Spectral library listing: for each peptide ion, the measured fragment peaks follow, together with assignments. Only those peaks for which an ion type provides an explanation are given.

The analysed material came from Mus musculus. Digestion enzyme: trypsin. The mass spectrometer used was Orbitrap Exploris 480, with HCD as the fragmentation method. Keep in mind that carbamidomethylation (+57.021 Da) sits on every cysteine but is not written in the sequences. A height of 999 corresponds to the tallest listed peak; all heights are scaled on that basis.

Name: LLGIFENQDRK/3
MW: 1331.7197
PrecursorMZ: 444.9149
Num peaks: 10
120.0806 999 F immonium
129.1020 662 y1-H2O
130.0861 223 y1-NH3
147.1127 345 y1
199.1802 468 a2
303.2137 170 y2
468.7304 249 y7++
660.3406 382 y5
789.3769 337 y6
936.4521 497 y7
Assignment confidence: almost certain, 99%